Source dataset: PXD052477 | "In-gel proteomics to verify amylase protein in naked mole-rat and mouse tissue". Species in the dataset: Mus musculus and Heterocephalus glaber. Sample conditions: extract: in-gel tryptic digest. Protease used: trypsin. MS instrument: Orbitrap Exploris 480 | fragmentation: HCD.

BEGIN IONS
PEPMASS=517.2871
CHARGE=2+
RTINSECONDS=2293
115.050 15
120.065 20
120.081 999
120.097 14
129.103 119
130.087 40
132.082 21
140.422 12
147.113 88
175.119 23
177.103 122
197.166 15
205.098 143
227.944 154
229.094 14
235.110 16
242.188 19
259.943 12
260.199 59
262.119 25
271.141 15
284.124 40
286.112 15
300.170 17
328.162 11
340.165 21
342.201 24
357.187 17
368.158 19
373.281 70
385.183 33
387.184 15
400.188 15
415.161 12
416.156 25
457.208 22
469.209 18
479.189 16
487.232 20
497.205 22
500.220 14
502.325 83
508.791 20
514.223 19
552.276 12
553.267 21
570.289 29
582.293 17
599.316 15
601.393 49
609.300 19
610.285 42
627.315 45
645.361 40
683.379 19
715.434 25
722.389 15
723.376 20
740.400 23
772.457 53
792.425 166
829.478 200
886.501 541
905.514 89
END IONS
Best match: FGGGNVELLK
Certainty: 0.99
Molecular formula: C47H76N12O14
Monoisotopic mass: 1032.5604 Da
Backbone bonds with an ion: 9 of 9
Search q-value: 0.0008
From protein: Trifunctional enzyme subunit alpha, mitochondrial (HADHA, G5CBK7)
Species: Heterocephalus glaber
Neutral mass: 1032.560 Da
Residues whose order the peaks leave open: none
Fragment annotation: imm. F 120.081, y9 886.501, y8 829.478, b2 205.098, a2 177.103, y1-H2O 129.103, y1 147.113, y4 502.325, y3 373.281, y2 260.199, y7 772.457, y5 601.393, y1-NH3 130.087, b3 262.119, y6 715.434, b5-NH3 416.156, VEL internal 342.201, y2-H2O 242.188, GNV internal 271.141, GG internal 115.050, GGN internal 229.094, GGNV internal 328.162